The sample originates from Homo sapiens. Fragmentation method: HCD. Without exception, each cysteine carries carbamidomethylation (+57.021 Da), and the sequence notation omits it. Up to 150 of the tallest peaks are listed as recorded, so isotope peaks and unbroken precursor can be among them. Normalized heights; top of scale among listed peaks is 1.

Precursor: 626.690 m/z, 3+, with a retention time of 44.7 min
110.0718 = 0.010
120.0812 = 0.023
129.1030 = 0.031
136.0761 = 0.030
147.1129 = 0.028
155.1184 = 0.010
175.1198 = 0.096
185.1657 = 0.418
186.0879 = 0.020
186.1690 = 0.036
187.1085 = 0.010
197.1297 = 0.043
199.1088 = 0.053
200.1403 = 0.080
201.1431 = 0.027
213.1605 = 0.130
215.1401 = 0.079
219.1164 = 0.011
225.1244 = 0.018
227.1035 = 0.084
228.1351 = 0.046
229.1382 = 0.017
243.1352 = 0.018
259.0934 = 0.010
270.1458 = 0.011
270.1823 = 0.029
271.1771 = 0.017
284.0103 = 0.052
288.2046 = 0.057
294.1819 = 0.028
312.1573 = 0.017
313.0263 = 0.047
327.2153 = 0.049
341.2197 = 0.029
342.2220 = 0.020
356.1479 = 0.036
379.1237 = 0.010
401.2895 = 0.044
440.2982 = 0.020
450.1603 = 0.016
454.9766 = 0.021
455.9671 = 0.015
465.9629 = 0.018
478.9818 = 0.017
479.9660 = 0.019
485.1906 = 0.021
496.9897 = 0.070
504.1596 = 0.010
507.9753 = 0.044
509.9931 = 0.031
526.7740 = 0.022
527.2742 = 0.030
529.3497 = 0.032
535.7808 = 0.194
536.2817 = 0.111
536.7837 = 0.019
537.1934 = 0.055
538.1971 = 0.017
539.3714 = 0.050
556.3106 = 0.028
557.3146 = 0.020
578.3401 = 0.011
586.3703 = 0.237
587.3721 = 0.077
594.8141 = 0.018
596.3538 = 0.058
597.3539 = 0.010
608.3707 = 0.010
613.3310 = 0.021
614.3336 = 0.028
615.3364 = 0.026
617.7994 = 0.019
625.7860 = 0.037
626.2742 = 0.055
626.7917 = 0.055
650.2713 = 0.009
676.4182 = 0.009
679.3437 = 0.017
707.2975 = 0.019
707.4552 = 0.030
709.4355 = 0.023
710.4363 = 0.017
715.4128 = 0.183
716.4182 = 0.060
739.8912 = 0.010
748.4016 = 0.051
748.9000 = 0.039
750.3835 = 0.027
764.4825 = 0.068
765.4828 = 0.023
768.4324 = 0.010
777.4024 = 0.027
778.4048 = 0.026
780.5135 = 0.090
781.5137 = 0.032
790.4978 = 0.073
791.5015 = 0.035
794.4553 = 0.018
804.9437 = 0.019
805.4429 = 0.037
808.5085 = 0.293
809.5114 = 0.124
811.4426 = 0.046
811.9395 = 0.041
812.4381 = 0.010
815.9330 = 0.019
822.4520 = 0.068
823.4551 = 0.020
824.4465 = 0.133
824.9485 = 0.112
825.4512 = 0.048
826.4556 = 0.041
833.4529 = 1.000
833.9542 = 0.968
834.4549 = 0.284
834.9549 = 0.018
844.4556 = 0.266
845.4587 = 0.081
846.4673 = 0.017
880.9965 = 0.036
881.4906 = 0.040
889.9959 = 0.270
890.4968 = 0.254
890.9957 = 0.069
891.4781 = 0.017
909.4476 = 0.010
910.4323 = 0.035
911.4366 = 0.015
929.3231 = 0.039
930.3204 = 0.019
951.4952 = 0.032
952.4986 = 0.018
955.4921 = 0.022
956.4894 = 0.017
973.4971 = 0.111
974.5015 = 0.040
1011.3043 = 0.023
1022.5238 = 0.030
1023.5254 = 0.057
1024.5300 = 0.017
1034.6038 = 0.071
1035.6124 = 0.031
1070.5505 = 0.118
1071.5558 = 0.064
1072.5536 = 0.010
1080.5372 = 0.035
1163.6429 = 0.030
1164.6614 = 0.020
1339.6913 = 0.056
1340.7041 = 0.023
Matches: {"VLGLRPATPEEEGQIIR": "high, 99%"}
Chemical formula: C82H140N24O26 | Monoisotopic mass: 1877.0371 Da | Bond coverage: 15 of 16 | Protein: Ubiquitin carboxyl-terminal hydrolase 32 (USP32, Q8NFA0) | Precursor neutral mass: 1877.048 Da
Matched peaks: 175.1198 = y1 +R, 288.2046 = y2 +I, 401.2895 = y3 +I, 529.3497 = y4 +Q, 586.3703 = y5 +G, 715.4128 = y6 +E, 844.4556 = y7 +E, 973.4971 = y8 +E, 1070.5505 = y9 +P, 535.7808 = y9²⁺, 1339.6913 = y12 +PAT, 748.4016 = y13²⁺ +R, 804.9437 = y14²⁺ +L, 833.4529 = y15²⁺ +G, 889.9959 = y16²⁺ +L, 213.1605 = b2 +VL, 270.1823 = b3 +G, 539.3714 = b5 +LR, 707.4552 = b7 +PA, 808.5085 = b8 +T, 1034.6038 = b10 +PE, 1163.6429 = b11 +E, 271.1771 = y2-NH3, 955.4921 = y8-H2O, 526.7740 = y9-H2O²⁺, 739.8912 = y13-NH3²⁺, 824.4465 = y15-H2O²⁺, 880.9965 = y16-H2O²⁺, 790.4978 = b8-H2O, 185.1657 = a2, 780.5135 = a8, 186.0879 = GQ internal, 199.1088 = TP internal, 227.1035 = PE internal, 259.0934 = EE internal, 270.1458 = PAT internal, 327.2153 = GLR internal, 356.1479 = PEE internal, 440.2982 = LGLR internal, 485.1906 = PEEE internal, 186.1690 = a2 isotope, 536.2817 = y9²⁺ isotope, 536.7837 = y9²⁺ 2nd isotope, 587.3721 = y5 isotope, 716.4182 = y6 isotope, 748.9000 = y13²⁺ isotope, 781.5137 = a8 isotope, 791.5015 = b8-H2O isotope, 809.5114 = b8 isotope, 824.9485 = y15-H2O²⁺ isotope, 825.4512 = y15-H2O²⁺ 2nd isotope, 833.9542 = y15²⁺ isotope, 834.4549 = y15²⁺ 2nd isotope, 834.9549 = y15²⁺ 3rd isotope, 845.4587 = y7 isotope, 846.4673 = y7 2nd isotope, 881.4906 = y16-H2O²⁺ isotope, 890.4968 = y16²⁺ isotope, 890.9957 = y16²⁺ 2nd isotope, 956.4894 = y8-H2O isotope, 974.5015 = y8 isotope, 1035.6124 = b10 isotope, 1071.5558 = y9 isotope, 1072.5536 = y9 2nd isotope, 1340.7041 = y12 isotope